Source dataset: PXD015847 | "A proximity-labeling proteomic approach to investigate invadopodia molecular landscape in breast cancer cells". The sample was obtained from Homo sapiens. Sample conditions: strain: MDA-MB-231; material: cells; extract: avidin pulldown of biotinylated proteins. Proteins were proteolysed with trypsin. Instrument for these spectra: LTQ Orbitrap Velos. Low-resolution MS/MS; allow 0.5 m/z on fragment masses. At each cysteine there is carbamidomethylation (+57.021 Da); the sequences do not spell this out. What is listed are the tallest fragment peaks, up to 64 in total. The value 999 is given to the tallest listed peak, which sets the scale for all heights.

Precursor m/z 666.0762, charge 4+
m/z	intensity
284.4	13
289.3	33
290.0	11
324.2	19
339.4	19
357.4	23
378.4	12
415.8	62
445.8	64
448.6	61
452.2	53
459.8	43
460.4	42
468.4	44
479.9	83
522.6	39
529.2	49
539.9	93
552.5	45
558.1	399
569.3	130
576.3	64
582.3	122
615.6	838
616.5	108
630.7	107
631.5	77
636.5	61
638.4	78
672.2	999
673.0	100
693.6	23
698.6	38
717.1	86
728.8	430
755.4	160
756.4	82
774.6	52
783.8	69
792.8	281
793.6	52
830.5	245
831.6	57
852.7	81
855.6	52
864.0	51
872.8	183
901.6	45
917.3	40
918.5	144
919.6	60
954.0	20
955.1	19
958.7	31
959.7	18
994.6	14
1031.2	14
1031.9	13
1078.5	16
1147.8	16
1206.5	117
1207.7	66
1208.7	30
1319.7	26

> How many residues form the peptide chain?
22 residues.

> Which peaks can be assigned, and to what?
y7(2+) = 415.8; y8(2+) = 479.9; b8(2+) = 539.9; y10(2+) = 558.1; b5 = 569.3; y15(3+) = 582.3; y11(2+) = 615.6; y16-H2O(3+) or y16-NH3(3+) = 630.7; y12(2+) = 672.2; b11(2+) = 717.1; y13(2+) = 728.8; b6 = 755.4; b6 iso1 = 756.4; b12(2+) = 774.6; y14(2+) = 792.8; y7 = 830.5; y7 iso1 = 831.6; b14(2+) = 852.7; y15(2+) = 872.8; b7 = 918.5; b7 iso1 = 919.6; y16(2+) = 954.0; y8 = 958.7; y8 iso1 = 959.7; b8 = 1078.5; b9 = 1206.5; b9 iso1 = 1207.7; b10 = 1319.7

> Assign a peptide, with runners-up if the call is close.
NPNGWWYCQILDGVKPFKGWVP, probability 90%

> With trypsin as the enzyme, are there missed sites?
Cleavage did not occur after K18; the total is 1.

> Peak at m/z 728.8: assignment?
Peak m/z 728.8 -> y13(2+): the last 13 residues (ILDGVKPFKGWVP), charge 2+.

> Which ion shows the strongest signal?
The peak at m/z 672.2 comes from y12(2+), that is, the last 12 residues (LDGVKPFKGWVP), charge 2+.

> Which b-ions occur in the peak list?
b5, b6, b7, b8, b9, b10, b11, b12 and b14.